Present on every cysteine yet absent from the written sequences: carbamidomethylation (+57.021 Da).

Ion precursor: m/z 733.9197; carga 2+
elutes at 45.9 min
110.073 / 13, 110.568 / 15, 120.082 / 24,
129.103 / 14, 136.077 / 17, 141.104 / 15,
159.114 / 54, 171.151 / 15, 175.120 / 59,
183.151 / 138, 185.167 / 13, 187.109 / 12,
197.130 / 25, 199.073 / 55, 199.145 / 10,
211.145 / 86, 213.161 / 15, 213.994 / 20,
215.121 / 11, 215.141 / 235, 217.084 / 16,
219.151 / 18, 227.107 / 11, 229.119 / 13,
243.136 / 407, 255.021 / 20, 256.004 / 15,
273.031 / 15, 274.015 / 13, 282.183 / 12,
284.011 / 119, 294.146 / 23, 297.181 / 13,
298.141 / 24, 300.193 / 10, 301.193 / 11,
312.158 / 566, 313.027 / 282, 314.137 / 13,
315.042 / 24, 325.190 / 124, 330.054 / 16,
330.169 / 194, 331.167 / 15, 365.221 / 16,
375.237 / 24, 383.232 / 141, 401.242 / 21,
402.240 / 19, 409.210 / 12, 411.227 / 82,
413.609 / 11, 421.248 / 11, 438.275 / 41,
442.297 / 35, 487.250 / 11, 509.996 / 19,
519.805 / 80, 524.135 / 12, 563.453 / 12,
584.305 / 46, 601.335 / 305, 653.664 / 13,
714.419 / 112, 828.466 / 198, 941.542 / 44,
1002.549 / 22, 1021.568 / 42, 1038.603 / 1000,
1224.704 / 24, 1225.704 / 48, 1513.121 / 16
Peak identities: 159.114 SV-CO internal, 175.120 y1+, 183.151 PL-CO internal, 187.109 SV internal, 197.130 VP internal, 199.073 ES-H2O internal, 211.145 PL internal, 215.141 a2+, 217.084 ES internal, 227.107 PE internal, 243.136 b2+, 312.158 b3-H2O+, 314.137 PES internal, 325.190 PLN internal, 330.169 b3+, 375.237 y3+, 411.227 b4-H2O+, 438.275 PLNL internal, 487.250 y4-NH3+, 519.805 y9++, 584.305 y5-NH3+, 601.335 y5+, 714.419 y6+, 828.466 y7+, 941.542 y8+, 1021.568 y9-NH3+, 1038.603 y9+, 1224.704 y11+
Top hit: LESVPLNLPESLR (very strong, 99%)
Modified residues: none
Molecular formula: C65H111N17O21
Calculated mass: 1465.8140 Da
Explained intensity: 76%
Residues whose order the peaks leave open: L1-E2, P9-E10, S11-L12

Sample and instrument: The material is from Homo sapiens. Precursors were fragmented using HCD.